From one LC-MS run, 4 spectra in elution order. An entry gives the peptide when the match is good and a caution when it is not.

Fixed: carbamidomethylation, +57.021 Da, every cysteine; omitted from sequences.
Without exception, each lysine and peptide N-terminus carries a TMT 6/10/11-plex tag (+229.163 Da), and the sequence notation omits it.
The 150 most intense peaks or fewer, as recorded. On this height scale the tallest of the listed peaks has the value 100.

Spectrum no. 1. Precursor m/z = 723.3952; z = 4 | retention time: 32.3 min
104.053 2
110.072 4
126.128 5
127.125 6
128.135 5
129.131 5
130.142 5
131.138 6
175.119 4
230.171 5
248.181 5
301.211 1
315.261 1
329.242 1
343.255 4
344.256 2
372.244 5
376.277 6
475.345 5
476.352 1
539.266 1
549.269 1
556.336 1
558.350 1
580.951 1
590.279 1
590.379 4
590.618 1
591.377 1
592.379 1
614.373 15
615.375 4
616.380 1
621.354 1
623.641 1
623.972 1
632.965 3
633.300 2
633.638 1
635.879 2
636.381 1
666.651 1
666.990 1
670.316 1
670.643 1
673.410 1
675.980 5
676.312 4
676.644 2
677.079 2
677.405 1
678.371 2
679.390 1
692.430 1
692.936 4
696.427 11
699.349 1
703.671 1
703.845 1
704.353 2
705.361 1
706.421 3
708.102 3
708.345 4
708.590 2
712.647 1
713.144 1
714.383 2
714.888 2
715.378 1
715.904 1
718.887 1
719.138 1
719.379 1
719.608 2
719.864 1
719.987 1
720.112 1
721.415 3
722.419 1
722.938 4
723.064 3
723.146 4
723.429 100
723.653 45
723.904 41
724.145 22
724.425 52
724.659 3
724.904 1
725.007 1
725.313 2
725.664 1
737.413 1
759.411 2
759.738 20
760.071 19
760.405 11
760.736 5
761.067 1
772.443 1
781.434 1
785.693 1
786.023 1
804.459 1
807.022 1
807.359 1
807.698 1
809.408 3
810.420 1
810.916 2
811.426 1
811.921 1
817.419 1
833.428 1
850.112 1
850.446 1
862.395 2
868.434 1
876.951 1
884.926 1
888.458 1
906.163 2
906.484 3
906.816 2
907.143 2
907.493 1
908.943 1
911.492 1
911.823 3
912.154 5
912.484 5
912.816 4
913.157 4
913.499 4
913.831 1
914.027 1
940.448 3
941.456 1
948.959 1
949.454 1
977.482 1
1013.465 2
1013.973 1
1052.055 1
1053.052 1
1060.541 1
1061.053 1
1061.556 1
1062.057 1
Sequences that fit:
1) LVGDPSKDCLAGKPSEATSDR - 85%
2) anything else - 15%
Peak annotations:
126.128  tag reporter
127.125  tag reporter
128.135  tag reporter
129.131  tag reporter
130.142  tag reporter
131.138  tag reporter
175.119  y1
230.171  cleaved tag
315.261  a1
343.255  b1
344.256  b1 13C
549.269  y5
614.373  b4
615.375  b4 13C
616.380  b4 13C2
635.879  b8(2+)
636.381  b8(2+) 13C
718.887  precursor-H2O(4+)
719.138  precursor-NH3(4+)
759.738  y17(3+)
760.071  y17(3+) 13C
760.405  y17(3+) 13C2
760.736  y17(3+) 13C3
772.443  b10(2+)
781.434  b16(3+)
810.916  y13(2+)
850.112  y20(3+)
850.446  y20(3+) 13C
862.395  y8
868.434  y14(2+)
906.163  b20(3+)

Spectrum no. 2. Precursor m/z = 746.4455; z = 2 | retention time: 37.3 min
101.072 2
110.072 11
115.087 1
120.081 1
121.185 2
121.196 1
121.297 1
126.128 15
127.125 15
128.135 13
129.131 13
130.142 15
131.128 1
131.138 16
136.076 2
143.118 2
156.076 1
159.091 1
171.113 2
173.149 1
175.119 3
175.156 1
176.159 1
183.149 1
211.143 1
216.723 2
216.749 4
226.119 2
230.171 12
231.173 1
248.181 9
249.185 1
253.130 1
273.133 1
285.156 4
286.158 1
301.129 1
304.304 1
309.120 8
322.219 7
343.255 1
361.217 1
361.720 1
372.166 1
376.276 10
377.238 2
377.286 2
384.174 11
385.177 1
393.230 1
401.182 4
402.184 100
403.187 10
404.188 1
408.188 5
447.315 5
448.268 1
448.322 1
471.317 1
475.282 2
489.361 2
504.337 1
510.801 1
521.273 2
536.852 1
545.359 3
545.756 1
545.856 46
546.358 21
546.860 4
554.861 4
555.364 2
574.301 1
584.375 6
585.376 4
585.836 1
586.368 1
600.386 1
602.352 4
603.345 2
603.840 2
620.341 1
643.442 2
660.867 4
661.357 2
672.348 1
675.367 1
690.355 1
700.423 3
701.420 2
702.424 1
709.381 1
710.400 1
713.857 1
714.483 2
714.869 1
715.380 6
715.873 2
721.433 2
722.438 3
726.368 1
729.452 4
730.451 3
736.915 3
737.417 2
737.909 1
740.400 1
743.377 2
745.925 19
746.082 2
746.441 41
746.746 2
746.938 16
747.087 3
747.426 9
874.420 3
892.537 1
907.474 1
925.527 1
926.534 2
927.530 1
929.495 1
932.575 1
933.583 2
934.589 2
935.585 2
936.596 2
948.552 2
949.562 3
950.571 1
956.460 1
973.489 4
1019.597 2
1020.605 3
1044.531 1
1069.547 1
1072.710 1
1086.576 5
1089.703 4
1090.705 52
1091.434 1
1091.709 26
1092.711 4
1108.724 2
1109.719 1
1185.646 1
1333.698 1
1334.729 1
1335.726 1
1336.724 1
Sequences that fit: none found

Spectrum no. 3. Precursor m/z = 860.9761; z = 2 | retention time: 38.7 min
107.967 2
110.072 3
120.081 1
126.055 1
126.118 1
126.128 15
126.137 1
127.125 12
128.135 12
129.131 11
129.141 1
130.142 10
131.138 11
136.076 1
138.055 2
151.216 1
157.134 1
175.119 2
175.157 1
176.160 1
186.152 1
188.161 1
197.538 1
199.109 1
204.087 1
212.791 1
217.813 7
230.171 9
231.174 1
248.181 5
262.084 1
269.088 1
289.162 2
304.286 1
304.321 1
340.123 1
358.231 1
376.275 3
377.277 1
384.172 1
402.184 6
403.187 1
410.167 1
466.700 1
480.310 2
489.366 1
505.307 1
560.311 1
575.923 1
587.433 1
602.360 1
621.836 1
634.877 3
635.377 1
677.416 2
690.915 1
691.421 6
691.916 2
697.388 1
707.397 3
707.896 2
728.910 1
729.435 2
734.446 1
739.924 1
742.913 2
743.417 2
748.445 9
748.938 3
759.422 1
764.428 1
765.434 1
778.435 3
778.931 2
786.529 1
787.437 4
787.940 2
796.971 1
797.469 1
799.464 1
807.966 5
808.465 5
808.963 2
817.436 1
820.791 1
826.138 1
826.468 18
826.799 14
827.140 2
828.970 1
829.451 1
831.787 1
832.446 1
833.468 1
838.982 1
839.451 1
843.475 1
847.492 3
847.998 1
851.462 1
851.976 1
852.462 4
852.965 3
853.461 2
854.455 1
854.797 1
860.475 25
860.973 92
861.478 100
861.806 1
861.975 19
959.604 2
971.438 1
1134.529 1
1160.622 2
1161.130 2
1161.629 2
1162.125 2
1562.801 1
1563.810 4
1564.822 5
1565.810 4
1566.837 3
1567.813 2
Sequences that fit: no confident match

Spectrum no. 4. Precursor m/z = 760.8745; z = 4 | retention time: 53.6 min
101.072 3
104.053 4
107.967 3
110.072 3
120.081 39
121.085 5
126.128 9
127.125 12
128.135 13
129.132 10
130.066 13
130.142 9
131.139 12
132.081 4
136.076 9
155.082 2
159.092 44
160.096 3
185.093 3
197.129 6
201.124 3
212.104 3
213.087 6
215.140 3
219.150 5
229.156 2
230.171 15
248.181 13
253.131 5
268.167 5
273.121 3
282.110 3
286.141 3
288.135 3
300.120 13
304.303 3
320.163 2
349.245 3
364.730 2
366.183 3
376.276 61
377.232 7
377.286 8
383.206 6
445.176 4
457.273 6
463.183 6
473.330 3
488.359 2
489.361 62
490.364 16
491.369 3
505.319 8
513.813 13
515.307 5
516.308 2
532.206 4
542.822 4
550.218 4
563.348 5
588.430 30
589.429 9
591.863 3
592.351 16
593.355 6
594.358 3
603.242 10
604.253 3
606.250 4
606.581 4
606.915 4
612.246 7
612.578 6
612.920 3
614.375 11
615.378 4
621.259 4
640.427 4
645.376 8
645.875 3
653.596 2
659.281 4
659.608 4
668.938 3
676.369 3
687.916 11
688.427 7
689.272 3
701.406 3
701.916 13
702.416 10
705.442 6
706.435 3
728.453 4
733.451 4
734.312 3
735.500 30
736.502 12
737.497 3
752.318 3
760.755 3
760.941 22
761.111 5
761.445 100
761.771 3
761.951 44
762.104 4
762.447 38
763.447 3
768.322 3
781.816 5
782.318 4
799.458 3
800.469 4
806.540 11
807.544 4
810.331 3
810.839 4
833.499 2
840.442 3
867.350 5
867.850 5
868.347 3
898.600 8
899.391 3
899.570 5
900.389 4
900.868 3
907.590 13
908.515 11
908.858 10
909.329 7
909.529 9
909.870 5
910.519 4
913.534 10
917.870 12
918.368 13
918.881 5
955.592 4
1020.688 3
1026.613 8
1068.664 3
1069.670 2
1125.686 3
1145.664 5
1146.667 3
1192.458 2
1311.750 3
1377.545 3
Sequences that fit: unassigned

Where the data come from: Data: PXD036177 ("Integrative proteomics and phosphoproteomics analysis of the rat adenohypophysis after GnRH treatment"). Organism of origin: Rattus norvegicus. Experimental condition: material: adenohypophysis; multiplexed conditions: negative control and GnRH (gonadorelin) treated. Digestion enzyme: trypsin. The fragmentation method was HCD, and the measurements were made on Q Exactive HF.